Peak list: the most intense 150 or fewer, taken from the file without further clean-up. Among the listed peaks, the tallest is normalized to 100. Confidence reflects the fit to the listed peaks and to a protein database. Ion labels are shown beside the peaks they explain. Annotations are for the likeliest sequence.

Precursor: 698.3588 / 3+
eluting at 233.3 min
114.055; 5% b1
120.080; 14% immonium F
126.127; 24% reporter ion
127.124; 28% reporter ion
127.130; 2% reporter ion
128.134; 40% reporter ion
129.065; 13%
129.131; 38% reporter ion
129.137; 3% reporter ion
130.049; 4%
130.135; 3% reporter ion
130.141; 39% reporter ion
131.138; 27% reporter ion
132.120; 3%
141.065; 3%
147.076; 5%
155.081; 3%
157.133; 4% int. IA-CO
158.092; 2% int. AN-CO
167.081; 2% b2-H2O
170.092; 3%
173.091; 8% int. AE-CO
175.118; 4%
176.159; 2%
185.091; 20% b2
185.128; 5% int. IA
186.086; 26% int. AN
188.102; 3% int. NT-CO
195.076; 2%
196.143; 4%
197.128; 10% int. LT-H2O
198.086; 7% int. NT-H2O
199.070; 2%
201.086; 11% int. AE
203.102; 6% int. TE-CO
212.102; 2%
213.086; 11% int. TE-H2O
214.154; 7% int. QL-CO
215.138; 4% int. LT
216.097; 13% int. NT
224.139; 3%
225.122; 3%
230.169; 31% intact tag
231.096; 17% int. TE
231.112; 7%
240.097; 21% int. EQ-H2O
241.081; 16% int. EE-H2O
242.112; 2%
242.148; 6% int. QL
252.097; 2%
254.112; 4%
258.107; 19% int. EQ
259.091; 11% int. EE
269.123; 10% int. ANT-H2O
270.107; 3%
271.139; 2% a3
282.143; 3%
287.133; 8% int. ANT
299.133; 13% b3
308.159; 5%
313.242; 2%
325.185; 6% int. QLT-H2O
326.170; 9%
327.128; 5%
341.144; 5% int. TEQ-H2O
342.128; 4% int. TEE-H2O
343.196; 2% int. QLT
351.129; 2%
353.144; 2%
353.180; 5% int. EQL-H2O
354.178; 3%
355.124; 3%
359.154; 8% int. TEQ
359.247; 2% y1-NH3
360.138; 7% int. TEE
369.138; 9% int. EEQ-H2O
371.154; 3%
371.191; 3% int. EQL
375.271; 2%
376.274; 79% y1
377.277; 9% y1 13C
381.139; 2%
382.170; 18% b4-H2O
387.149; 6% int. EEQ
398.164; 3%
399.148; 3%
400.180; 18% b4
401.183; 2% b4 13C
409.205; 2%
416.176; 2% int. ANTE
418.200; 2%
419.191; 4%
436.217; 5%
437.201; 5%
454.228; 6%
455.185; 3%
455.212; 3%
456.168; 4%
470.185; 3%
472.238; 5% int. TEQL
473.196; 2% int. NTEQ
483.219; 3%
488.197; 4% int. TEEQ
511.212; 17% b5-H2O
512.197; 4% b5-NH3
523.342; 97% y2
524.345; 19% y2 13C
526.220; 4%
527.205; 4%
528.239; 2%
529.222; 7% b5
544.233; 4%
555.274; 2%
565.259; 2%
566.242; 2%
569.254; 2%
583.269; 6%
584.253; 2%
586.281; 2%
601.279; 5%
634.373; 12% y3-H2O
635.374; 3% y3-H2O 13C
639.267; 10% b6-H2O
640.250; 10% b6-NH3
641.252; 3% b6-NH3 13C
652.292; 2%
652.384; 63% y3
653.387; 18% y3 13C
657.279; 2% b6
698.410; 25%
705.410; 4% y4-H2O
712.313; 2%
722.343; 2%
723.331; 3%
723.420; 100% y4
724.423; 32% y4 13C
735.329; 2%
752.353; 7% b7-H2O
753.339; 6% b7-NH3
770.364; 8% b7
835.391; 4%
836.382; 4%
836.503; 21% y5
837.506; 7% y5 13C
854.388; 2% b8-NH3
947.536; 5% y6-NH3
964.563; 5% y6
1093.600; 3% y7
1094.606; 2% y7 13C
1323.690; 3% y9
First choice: (ac)-AANTEQLTEEQIAEFK(tmt)
Assignment confidence: 99%
Also possible: n/a
Modified residues: acetylation on the N-terminus and a TMT 6/10/11-plex tag on K16; Monoisotopic mass: 2092.0527 Da; Error: +0.9 ppm; Explained intensity: 83%; Backbone bonds with an ion: 14 of 15; From protein: Calmodulin (P04352); Position in protein: 2-17; Taxon: Chlamydomonas reinhardtii; Neutral mass: 2092.055 Da

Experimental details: In terms of species, the sample is from Chlamydomonas reinhardtii. Recorded for this sample: method: TMT 6-plex, Q Exactive Plus. Protease: trypsin. The spectra were recorded with HCD fragmentation.